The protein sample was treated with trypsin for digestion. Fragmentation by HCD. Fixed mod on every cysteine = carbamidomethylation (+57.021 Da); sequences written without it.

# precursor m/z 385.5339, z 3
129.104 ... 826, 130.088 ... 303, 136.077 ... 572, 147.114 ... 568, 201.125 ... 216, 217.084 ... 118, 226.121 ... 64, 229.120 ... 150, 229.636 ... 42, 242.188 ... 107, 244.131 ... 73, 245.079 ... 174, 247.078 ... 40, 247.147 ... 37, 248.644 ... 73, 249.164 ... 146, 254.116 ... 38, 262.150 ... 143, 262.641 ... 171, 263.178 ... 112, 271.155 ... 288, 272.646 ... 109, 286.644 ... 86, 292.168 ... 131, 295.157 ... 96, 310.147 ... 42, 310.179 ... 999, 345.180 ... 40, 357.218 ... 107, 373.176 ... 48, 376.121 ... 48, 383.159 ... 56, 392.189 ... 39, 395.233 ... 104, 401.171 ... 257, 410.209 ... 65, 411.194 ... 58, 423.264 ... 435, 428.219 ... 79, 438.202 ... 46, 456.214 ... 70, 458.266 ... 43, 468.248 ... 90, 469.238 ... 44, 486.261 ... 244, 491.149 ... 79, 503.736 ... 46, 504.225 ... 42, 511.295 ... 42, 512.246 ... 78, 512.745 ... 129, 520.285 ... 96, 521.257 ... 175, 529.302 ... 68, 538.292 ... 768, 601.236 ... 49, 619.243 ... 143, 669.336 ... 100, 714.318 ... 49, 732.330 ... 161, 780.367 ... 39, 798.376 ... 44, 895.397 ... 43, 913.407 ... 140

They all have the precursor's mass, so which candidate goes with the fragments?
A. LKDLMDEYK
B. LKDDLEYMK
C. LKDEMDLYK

C; LKDEMDLYK. Per candidate, the matched b and y ions number 7 for A, 6 for B and 12 for C.

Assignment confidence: 0.99
Assigned peaks:
129.104 → y1-H2O
130.088 → y1-NH3
136.077 → immonium Y
147.114 → y1
201.125 → int. DL-CO
217.084 → int. DE-CO
229.120 → int. DL
242.188 → b2
244.131 → int. KD
245.079 → int. DE
247.078 → int. MD
292.168 → y2-H2O
310.179 → y2
357.218 → b3
373.176 → int. KDE
376.121 → int. DEM
423.264 → y3
458.266 → a4
468.248 → b4-H2O
469.238 → b4-NH3
486.261 → b4
491.149 → int. DEMD
512.246 → y8-H2O++
512.745 → y8-NH3++
520.285 → y4-H2O
521.257 → y8++
538.292 → y4
669.336 → y5
714.318 → b6-H2O
732.330 → b6
780.367 → y6-H2O
798.376 → y6
895.397 → y7-H2O
913.407 → y7